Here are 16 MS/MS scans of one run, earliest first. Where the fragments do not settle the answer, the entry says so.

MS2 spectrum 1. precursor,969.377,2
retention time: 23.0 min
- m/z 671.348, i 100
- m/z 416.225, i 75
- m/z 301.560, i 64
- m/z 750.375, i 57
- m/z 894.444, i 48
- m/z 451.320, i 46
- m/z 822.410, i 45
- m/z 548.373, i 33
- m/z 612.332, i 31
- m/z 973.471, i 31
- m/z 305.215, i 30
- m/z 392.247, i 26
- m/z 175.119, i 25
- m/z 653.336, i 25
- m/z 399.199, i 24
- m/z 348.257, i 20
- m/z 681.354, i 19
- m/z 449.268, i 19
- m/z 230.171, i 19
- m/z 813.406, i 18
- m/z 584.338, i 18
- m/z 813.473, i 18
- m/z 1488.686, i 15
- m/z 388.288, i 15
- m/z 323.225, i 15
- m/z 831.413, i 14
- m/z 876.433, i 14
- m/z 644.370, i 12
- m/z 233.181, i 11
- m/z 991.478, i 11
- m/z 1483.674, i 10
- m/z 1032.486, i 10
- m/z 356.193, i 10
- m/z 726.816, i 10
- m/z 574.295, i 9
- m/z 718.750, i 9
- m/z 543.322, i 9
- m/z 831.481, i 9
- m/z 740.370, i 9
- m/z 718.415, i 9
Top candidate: [+304.2071]-SGYS[+79.9663]S[+79.9663]PGS[+79.9663]PGTPGSR
Reliability: 0.98
Bond coverage: 7 of 14; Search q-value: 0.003; Source protein: Microtubule-associated protein tau (Mapt, P10637); Measured neutral mass: 1936.739 Da
Interpreted peaks:
175.119: y1
305.215: tag ion
392.247: b1
399.199: y4-NH3
416.225: y4
449.268: b2
574.295: y6
584.338: a3
612.332: b3
653.336: y7-H2O
671.348: y7
681.354: b4-H3PO4
740.370: y8-H3PO4
894.444: y10-H3PO4

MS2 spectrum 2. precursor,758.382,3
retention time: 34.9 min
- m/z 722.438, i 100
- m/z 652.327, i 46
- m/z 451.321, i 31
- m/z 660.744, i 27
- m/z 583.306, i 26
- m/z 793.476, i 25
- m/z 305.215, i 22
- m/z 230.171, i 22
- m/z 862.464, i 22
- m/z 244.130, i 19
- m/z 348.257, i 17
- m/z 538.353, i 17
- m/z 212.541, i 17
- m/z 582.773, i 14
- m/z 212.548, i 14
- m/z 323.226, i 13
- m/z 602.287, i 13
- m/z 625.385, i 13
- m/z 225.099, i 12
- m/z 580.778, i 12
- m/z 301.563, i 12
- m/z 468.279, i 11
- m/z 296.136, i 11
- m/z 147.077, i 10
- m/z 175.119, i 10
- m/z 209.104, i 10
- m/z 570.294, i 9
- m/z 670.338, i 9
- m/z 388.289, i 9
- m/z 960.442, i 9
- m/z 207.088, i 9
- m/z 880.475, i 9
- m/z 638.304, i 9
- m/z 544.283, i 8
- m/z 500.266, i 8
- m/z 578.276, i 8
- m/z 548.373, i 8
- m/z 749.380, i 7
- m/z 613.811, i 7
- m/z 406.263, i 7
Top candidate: [+304.2071]-YDS[+79.9663]PLHSASHAPSSK[+304.2071] via the M+1 peak
Reliability: 0.98
Bond coverage: 8 of 14; Source protein: Actin-binding LIM protein 1 (Ablim1, Q8K4G5); Measured neutral mass: 2272.124 Da (M+1 peak)
Interpreted peaks:
207.088: internal HS-H2O
209.104: internal HA
225.099: internal HS
296.136: internal HSA
305.215: tag ion
451.321: y1
468.279: b1
500.266: b6-H3PO4++
538.353: y2
583.306: b2
602.287: y14+++
625.385: y3
652.327: b3-H3PO4
722.438: y4
749.380: b4-H3PO4
793.476: y5
862.464: b5-H3PO4
960.442: b5

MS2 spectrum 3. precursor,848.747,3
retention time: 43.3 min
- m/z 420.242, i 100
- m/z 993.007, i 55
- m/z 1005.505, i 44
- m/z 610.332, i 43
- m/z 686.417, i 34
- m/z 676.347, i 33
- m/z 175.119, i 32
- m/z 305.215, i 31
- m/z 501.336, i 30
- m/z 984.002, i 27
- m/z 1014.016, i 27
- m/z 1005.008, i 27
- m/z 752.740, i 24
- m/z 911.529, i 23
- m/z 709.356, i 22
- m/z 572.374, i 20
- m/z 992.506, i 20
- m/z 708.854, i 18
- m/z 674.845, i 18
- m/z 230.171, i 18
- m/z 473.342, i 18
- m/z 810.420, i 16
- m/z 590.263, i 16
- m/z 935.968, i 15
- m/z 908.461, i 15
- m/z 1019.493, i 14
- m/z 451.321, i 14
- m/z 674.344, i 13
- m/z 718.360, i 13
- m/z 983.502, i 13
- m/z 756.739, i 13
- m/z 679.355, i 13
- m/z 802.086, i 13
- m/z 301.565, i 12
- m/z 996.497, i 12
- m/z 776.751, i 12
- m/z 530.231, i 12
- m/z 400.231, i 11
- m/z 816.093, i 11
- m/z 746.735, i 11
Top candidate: [+304.2071]-DPLGARDS[+79.9663]PGRESQYQNLR via the M+1 peak
Reliability: 0.75
Other contenders: other (confidence 0.25)
Measured neutral mass: 2543.219 Da (M+1 peak)
Interpreted peaks:
175.119: y1
305.215: tag ion
420.242: b1
590.263: b8-NH3++
610.332: internal PLGARD
674.344: y11++
674.845: y11++ iso1
676.347: y5-NH3
708.854: y12-H3PO4++
709.356: y12-H3PO4++ iso1
908.461: y7
1019.493: y8-H2O

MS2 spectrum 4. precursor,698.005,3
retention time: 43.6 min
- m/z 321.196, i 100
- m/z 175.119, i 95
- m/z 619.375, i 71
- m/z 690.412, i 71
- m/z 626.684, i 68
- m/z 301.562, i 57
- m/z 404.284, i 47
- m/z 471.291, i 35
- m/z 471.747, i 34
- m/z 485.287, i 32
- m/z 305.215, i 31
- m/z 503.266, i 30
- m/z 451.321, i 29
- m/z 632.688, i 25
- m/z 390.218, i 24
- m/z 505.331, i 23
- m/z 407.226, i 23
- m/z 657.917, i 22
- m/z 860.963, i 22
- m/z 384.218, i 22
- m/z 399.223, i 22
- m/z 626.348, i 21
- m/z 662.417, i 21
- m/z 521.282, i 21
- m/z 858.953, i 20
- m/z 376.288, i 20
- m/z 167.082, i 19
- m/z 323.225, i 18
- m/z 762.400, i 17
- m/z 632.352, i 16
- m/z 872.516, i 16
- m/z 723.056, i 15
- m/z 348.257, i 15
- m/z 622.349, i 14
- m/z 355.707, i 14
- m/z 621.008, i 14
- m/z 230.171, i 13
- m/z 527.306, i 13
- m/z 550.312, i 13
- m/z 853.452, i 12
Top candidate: [+304.2071]-VTNAIS[+79.9663]PESS[+79.9663]PGVGRR via the M+1 peak
Reliability: 0.85
Other contenders: [+304.2071]-VTNAIS[+79.9663]PES[+79.9663]SPGVGRR via the M+1 peak (confidence 0.05)
The doubt is over which residue is modified.
Bond coverage: 6 of 15; Source protein: Pericentriolar material 1 protein (Pcm1, Q9R0L6); Measured neutral mass: 2090.993 Da (M+1 peak)
Interpreted peaks for the leading candidate:
175.119: y1
305.215: tag ion
321.196: y6++
355.707: y7-H3PO4++
376.288: a1
399.223: y8-H3PO4++
404.284: b1
505.331: b2
527.306: y5-NH3
619.375: b3
662.417: a4
690.412: b4
872.516: b6-H3PO4

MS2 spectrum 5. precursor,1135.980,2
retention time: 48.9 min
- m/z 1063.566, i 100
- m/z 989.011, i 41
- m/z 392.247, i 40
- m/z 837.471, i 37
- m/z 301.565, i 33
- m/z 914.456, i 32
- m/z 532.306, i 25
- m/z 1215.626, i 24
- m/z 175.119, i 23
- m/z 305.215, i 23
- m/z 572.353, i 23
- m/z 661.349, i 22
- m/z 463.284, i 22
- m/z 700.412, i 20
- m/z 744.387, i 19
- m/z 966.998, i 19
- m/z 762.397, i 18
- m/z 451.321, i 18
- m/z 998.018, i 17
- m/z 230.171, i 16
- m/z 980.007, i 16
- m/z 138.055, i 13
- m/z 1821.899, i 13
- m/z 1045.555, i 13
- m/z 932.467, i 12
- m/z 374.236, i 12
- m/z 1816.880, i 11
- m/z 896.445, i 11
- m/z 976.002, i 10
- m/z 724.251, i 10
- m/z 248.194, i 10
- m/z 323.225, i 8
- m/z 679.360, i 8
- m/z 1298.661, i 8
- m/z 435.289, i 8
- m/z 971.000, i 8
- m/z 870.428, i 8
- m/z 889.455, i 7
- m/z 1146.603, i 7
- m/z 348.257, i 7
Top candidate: [+304.2071]-SASET[+79.9663]S[+79.9663]T[+79.9663]PEHQGGGLLR
Reliability: 0.85
Other contenders: [+304.2071]-SAS[+79.9663]ETS[+79.9663]T[+79.9663]PEHQGGGLLR (confidence 0.10)
The doubt is over which residue is modified.
Bond coverage: 8 of 16; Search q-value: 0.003; Source protein: Fibronectin type III domain-containing protein 5 (Fndc5, Q8K4Z2); Measured neutral mass: 2269.945 Da
Interpreted peaks for the leading candidate:
175.119: y1
305.215: tag ion
392.247: b1
435.289: a2
463.284: b2
532.306: b3-H2O
572.353: y6
661.349: b4-H2O
679.360: b4
700.412: y7
762.397: b5-H3PO4
837.471: y8
1045.555: y10-H2O
1063.566: y10
1146.603: y11-H3PO4

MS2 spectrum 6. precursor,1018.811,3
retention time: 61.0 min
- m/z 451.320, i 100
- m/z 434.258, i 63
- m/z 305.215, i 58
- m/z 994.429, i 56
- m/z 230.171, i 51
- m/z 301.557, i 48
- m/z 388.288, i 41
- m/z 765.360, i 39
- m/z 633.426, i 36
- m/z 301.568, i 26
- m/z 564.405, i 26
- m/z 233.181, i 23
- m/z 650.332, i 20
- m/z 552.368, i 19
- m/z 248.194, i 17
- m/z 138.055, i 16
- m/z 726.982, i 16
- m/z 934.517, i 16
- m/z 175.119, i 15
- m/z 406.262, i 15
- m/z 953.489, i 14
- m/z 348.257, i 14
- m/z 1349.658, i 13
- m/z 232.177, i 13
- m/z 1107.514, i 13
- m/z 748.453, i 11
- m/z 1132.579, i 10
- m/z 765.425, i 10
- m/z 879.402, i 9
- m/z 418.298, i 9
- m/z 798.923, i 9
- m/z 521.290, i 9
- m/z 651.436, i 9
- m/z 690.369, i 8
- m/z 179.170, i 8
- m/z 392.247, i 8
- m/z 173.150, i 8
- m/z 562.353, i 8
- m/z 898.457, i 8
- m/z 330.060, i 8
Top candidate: [+304.2071]-ESEDNDLGK[+304.2071]ES[+79.9663]EGEDS[+79.9663]LK[+304.2071] via the M+1 peak
Reliability: 0.99
Bond coverage: 10 of 17; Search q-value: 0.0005; Source protein: 17S U2 SnRNP complex component HTATSF1 (Htatsf1, Q8BGC0); Measured neutral mass: 3053.411 Da (M+1 peak)
Interpreted peaks:
305.215: tag ion
406.262: a1
434.258: b1
451.320: y1
521.290: b2
562.353: internal K[+304.2071]E
564.405: y2
633.426: y3-H3PO4
650.332: b3
748.453: y4-H3PO4
765.360: b4
798.923: b9++
879.402: b5
934.517: y6-H3PO4
994.429: b6
1107.514: b7

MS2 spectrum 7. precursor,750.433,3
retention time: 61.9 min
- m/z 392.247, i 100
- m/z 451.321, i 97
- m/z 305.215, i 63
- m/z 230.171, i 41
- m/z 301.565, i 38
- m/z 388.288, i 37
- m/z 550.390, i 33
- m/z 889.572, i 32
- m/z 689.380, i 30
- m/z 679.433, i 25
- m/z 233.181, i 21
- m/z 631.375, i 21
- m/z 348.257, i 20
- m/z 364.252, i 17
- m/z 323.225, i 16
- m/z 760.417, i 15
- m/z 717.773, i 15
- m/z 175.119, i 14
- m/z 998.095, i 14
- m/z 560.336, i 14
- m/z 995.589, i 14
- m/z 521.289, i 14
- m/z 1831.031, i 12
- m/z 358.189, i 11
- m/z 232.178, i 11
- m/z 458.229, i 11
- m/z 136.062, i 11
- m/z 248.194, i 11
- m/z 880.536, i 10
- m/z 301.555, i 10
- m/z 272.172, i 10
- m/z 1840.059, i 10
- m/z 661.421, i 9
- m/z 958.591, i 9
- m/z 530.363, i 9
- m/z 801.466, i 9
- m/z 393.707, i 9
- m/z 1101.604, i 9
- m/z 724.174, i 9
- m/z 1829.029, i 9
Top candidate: [+304.2071]-SPAEAK[+304.2071]S[+79.9663]PIEVK[+304.2071] via the M+1 peak
Reliability: 0.99
Bond coverage: 8 of 11; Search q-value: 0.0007; Source protein: Neurofilament heavy polypeptide (Nefh, P19246); Measured neutral mass: 2248.277 Da (M+1 peak)
Interpreted peaks:
305.215: tag ion
364.252: a1
392.247: b1
451.321: y1
550.390: y2
560.336: b3
631.375: b7-H3PO4++
661.421: y3-H2O
679.433: y3
689.380: b4
760.417: b5
889.572: y5
958.591: y6-H3PO4

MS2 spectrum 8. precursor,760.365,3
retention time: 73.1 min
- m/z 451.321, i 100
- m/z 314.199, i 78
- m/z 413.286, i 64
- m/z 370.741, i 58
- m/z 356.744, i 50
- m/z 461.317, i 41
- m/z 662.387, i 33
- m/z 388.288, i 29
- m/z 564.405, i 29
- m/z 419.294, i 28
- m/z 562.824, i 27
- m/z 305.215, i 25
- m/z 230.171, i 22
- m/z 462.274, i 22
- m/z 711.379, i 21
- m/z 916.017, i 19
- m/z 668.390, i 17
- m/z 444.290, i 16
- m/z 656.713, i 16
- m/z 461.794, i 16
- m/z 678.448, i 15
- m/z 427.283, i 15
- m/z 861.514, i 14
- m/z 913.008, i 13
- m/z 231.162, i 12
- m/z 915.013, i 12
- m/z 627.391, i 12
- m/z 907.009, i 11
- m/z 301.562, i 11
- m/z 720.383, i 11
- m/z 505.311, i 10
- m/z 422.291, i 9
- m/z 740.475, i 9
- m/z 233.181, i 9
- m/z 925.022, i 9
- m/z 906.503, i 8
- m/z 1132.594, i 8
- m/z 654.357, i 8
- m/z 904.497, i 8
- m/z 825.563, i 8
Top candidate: [+304.2071]-RPS[+79.9663]LIS[+79.9663]SDS[+79.9663]NNLK[+304.2071]
Reliability: 0.50
Other contenders: [+304.2071]-RPS[+79.9663]LISS[+79.9663]DS[+79.9663]NNLK[+304.2071] (confidence 0.40); [+304.2071]-RPS[+79.9663]LIS[+79.9663]S[+79.9663]DSNNLK[+304.2071] (confidence 0.10)
The doubt is over which residue is modified.
Source protein: Transmembrane protein 25 (Tmem25, Q9DCF1); Measured neutral mass: 2278.073 Da
Interpreted peaks for the leading candidate:
231.162: b1++
305.215: tag ion
314.199: b3-H3PO4++
370.741: b4-H3PO4++
427.283: b5-H3PO4++
451.321: y1
461.317: b1
564.405: y2
627.391: b3-H3PO4
678.448: y3
740.475: b4-H3PO4
861.514: y5-H3PO4

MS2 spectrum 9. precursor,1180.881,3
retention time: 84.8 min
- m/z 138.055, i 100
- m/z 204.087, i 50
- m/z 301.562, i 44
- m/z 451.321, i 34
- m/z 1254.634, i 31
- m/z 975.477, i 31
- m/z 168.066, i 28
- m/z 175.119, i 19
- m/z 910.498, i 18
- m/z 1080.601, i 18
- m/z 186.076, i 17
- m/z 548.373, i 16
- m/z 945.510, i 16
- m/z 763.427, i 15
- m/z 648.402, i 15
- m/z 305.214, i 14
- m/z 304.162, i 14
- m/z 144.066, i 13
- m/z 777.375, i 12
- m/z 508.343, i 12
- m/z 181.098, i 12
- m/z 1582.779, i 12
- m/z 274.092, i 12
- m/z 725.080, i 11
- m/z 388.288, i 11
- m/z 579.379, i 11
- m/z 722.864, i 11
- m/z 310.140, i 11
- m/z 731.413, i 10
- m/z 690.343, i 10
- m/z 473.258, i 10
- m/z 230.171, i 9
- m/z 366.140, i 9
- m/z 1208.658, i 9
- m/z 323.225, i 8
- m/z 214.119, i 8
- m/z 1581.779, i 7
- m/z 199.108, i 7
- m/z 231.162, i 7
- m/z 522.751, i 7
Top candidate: [+304.2071]-RSNS[+79.9663]VDTGPSSSLSTPTEPLS[+79.9663]PTSSLGEER via the M+1 peak
Reliability: 0.50
Other contenders: [+304.2071]-RS[+79.9663]NSVDTGPSSSLSTPTEPLS[+79.9663]PTSSLGEER via the M+1 peak (confidence 0.40); other (confidence 0.10)
The doubt is over which residue is modified.
Source protein: Glycogen [starch] synthase, muscle (Gys1, Q9Z1E4); Measured neutral mass: 3539.621 Da (M+1 peak)
Interpreted peaks for the leading candidate:
175.119: y1
231.162: b1++
304.162: y2
305.214: tag ion
473.258: b6-H3PO4++
522.751: y10-H3PO4++
690.343: y6
731.413: b4-H3PO4
777.375: y7
945.510: b6-H3PO4
975.477: y9
1254.634: y12-H3PO4
1581.779: y15-H3PO4
1582.779: y15-H3PO4 iso1

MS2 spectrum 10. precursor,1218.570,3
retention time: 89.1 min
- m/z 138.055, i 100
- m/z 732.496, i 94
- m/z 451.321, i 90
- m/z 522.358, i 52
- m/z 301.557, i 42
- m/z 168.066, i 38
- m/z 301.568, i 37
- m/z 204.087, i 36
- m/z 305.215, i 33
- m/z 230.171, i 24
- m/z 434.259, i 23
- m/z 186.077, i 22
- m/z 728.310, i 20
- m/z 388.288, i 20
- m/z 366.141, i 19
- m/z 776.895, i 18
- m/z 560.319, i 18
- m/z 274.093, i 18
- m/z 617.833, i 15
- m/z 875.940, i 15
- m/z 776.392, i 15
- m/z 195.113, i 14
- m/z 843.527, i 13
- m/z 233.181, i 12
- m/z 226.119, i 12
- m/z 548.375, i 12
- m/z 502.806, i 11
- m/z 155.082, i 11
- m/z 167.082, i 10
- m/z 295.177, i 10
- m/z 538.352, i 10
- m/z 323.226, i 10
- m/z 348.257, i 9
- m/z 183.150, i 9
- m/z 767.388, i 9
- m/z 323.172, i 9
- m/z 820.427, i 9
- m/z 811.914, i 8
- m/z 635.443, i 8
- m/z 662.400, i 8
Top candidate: [+304.2071]-EK[+304.2071]S[+79.9663]S[+79.9663]DDTTDAQMDEQDLNEPLAK[+304.2071] via the M+1 peak
Reliability: 0.15
Other contenders: [+304.2071]-EK[+304.2071]SS[+79.9663]DDT[+79.9663]TDAQMDEQDLNEPLAK[+304.2071] via the M+1 peak (confidence 0.10); [+304.2071]-EK[+304.2071]S[+79.9663]SDDT[+79.9663]TDAQMDEQDLNEPLAK[+304.2071] via the M+1 peak (confidence 0.10); [+304.2071]-EK[+304.2071]SS[+79.9663]DDTT[+79.9663]DAQMDEQDLNEPLAK[+304.2071] via the M+1 peak (confidence 0.10); other (confidence 0.55)
The doubt is over which residue is modified.
Measured neutral mass: 3652.688 Da (M+1 peak)
Interpreted peaks for the leading candidate:
305.215: tag ion
434.259: b1
451.321: y1
522.358: y2
635.443: y3
732.496: y4
843.527: y5-H2O

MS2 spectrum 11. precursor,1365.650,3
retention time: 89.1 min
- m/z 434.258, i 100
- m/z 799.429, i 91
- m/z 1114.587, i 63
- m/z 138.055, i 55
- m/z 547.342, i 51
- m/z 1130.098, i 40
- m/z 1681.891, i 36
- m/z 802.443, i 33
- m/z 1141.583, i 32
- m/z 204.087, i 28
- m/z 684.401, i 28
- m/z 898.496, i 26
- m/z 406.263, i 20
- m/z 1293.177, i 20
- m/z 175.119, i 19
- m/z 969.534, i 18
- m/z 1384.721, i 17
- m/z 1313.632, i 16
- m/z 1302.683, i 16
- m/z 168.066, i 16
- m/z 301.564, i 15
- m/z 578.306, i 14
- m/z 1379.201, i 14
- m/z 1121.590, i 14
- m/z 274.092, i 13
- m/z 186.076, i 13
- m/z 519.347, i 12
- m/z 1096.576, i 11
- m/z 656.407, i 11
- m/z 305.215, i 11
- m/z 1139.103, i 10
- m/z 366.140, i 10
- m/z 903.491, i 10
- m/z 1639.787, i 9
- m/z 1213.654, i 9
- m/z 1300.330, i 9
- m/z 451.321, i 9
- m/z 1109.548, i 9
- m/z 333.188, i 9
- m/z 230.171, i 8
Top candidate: [+304.2071]-EIHDVAGDGDSLGS[+79.9663]PGPTRS[+79.9663]PSLGNVPNTPASTISAR via the M+1 peak
Reliability: 0.75
Other contenders: [+304.2071]-EIHDVAGDGDS[+79.9663]LGSPGPTRS[+79.9663]PSLGNVPNTPASTISAR via the M+1 peak (confidence 0.05); other (confidence 0.20)
The doubt is over which residue is modified.
Measured neutral mass: 4093.928 Da (M+1 peak)
Interpreted peaks for the leading candidate:
175.119: y1
305.215: tag ion
333.188: y3
406.263: a1
434.258: b1
519.347: a2
547.342: b2
656.407: a3
684.401: b3
799.429: b4
802.443: y8
898.496: b5
903.491: y9
969.534: b6
1096.576: y11-H2O
1114.587: y11
1130.098: y23-H3PO4++
1141.583: b8
1213.654: y12
1313.632: b10
1384.721: y14
1639.787: b14-H3PO4
1681.891: y17

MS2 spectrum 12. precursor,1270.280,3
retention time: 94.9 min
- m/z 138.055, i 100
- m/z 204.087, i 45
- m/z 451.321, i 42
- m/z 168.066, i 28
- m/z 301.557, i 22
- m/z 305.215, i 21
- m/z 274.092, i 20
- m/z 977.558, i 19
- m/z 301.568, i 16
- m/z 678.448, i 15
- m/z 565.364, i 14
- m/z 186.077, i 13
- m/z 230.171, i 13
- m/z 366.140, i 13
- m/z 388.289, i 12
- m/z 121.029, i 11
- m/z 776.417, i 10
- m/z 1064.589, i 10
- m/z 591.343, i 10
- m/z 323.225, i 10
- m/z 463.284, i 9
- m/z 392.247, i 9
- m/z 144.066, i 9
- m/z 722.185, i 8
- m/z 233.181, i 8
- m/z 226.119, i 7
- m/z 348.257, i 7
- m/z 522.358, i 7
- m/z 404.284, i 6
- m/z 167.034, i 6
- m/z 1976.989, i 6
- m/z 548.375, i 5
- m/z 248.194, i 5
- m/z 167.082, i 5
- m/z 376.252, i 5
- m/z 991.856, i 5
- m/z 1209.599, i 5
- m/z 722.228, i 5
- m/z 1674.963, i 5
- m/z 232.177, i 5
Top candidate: [+304.2071]-SAQGT[+79.9663]ESGK[+304.2071]DSEQENGLGS[+79.9663]LSPSDLNK[+304.2071] via the M+1 peak
Reliability: 0.35
Other contenders: [+304.2071]-SAQGT[+79.9663]ESGK[+304.2071]DS[+79.9663]EQENGLGSLSPSDLNK[+304.2071] via the M+1 peak (confidence 0.15); [+304.2071]-SAQGTES[+79.9663]GK[+304.2071]DSEQENGLGS[+79.9663]LSPSDLNK[+304.2071] via the M+1 peak (confidence 0.15); [+304.2071]-SAQGTES[+79.9663]GK[+304.2071]DS[+79.9663]EQENGLGSLSPSDLNK[+304.2071] via the M+1 peak (confidence 0.05); other (confidence 0.30)
The doubt is over which residue is modified.
Measured neutral mass: 3807.818 Da (M+1 peak)
Interpreted peaks for the leading candidate:
305.215: tag ion
392.247: b1
451.321: y1
463.284: b2
565.364: y2
591.343: b3
678.448: y3
776.417: b10-H3PO4++
977.558: y6
1064.589: y7

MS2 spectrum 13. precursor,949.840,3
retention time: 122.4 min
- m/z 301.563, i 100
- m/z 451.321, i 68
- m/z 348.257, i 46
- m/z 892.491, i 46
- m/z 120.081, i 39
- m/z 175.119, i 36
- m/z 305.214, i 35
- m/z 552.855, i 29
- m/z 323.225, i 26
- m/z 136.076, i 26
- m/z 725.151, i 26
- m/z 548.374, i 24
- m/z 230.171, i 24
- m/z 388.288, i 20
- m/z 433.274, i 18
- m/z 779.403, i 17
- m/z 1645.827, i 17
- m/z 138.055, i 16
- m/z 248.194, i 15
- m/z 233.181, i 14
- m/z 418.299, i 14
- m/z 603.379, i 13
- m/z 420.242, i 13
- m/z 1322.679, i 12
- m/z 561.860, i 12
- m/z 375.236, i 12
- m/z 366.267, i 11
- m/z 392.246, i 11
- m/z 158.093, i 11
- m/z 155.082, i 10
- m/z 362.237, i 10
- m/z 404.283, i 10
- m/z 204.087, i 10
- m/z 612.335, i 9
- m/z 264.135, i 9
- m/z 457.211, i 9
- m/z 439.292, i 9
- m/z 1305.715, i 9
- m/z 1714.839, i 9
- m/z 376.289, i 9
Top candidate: [+304.2071]-QGLK[+304.2071]S[+79.9663]PPESLNDLGAFESLR via the M+1 peak
Reliability: 0.70
Other contenders: [+304.2071]-QGLK[+304.2071]SPPES[+79.9663]LNDLGAFESLR via the M+1 peak (confidence 0.20)
The doubt is over which residue is modified.
Source protein: Syndetin (Vps50, Q8CI71); Measured neutral mass: 2846.498 Da (M+1 peak)
Interpreted peaks for the leading candidate:
120.081: imm(F)
158.093: y1-NH3
175.119: y1
305.214: tag ion
375.236: y3
433.274: b1
552.855: b5-H3PO4++
603.379: b3
779.403: y7
892.491: y8

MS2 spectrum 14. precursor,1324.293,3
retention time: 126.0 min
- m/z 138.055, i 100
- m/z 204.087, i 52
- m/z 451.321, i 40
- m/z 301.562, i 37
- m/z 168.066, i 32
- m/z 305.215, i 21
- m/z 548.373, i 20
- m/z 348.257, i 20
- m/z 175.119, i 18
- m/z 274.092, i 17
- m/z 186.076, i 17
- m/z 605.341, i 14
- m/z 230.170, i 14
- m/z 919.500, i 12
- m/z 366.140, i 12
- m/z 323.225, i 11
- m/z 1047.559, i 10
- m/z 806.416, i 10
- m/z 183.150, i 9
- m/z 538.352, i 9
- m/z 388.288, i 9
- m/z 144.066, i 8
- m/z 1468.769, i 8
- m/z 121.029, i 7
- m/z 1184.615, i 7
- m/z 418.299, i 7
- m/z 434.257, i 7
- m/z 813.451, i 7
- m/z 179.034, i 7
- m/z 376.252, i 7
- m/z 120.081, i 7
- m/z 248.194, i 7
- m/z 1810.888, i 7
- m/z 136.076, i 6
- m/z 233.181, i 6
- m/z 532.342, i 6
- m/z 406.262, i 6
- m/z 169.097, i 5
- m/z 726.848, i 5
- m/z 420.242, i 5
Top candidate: [+304.2071]-S[+79.9663]AESVRSLLS[+79.9663]AQQYQEMEGNLHQLSNPLGYR via the M+1 peak
Reliability: 0.15
Other contenders: [+304.2071]-S[+79.9663]AESVRS[+79.9663]LLSAQQYQEMEGNLHQLSNPLGYR via the M+1 peak (confidence 0.10); [+304.2071]-S[+79.9663]AES[+79.9663]VRSLLSAQQYQEMEGNLHQLSNPLGYR via the M+1 peak (confidence 0.05); [+304.2071]-S[+79.9663]AESVRSLLSAQQY[+79.9663]QEMEGNLHQLSNPLGYR via the M+1 peak (confidence 0.05); other (confidence 0.65)
The doubt is over which residue is modified.
Measured neutral mass: 3969.857 Da (M+1 peak)
Interpreted peaks for the leading candidate:
136.076: imm(Y)
175.119: y1
305.215: tag ion
605.341: y5
806.416: y7
919.500: y8
1047.559: y9
1184.615: y10
1468.769: y13

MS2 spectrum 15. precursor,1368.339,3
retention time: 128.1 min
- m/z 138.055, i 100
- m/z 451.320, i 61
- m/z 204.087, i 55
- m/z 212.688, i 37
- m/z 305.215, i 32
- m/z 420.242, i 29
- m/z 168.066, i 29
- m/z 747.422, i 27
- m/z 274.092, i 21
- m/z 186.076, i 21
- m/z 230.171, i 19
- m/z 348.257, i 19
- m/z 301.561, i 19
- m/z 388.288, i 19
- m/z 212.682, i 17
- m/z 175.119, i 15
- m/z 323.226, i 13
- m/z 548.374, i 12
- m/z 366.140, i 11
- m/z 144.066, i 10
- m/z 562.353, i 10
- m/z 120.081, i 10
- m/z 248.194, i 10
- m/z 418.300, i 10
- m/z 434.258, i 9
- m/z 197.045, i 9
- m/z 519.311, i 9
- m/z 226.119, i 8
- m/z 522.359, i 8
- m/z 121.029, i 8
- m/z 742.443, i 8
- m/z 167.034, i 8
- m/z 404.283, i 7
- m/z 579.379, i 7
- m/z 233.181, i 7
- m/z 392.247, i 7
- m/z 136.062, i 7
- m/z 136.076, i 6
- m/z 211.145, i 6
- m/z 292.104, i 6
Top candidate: [+304.2071]-DVLDIEQFS[+79.9663]TVK[+304.2071]GVDLEPT[+79.9663]DQDFYQK[+304.2071] via the M+1 peak
Reliability: 0.25
Other contenders: [+304.2071]-DVLDIEQFST[+79.9663]VK[+304.2071]GVDLEPT[+79.9663]DQDFYQK[+304.2071] via the M+1 peak (confidence 0.10); [+304.2071]-DVLDIEQFS[+79.9663]T[+79.9663]VK[+304.2071]GVDLEPTDQ[+0.9840]DFYQK[+304.2071] (confidence 0.10); [+304.2071]-DVLDIEQFS[+79.9663]T[+79.9663]VK[+304.2071]GVDLEPTDQDFYQK[+304.2071] via the M+1 peak (confidence 0.05); other (confidence 0.50)
Measured neutral mass: 4101.995 Da (M+1 peak)
Interpreted peaks for the leading candidate:
120.081: imm(F)
136.076: imm(Y)
305.215: tag ion
392.247: a1
420.242: b1
451.320: y1
519.311: b2
562.353: y2-NH3
579.379: y2
742.443: y3
747.422: b4

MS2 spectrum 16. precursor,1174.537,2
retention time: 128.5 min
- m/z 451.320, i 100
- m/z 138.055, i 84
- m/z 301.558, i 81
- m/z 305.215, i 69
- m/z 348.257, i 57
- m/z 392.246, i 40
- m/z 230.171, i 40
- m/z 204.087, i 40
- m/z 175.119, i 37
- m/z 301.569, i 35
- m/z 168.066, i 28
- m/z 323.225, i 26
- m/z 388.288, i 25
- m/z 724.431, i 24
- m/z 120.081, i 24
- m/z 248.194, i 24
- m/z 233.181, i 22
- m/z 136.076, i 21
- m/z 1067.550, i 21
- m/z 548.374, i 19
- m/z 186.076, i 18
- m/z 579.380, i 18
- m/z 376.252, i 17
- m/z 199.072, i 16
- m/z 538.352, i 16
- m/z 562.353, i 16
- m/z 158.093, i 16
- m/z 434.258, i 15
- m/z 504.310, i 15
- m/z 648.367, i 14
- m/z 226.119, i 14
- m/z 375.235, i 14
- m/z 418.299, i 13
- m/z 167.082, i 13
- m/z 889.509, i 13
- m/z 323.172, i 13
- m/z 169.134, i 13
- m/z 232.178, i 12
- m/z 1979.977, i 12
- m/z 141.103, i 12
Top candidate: [+304.2071]-SSS[+79.9663]SQGS[+79.9663]LMEQISSVVTR via the M+1 peak
Reliability: 0.20
Other contenders: [+304.2071]-SSS[+79.9663]S[+79.9663]QGSLMEQISSVVTR via the M+1 peak (confidence 0.15); [+304.2071]-SSSS[+79.9663]QGS[+79.9663]LMEQISSVVTR via the M+1 peak (confidence 0.15); [+304.2071]-SS[+79.9663]SSQGS[+79.9663]LMEQISSVVTR via the M+1 peak (confidence 0.10); other (confidence 0.40)
The doubt is over which residue is modified.
Measured neutral mass: 2347.059 Da (M+1 peak)
Interpreted peaks for the leading candidate:
158.093: y1-NH3
175.119: y1
305.215: tag ion
375.235: y3
392.246: b1
648.367: y6
889.509: y8

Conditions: organism=Mus musculus. Sample conditions: material: brain. Digest: trypsin. The mass spectrometer used was Q Exactive HF, with HCD as the fragmentation method.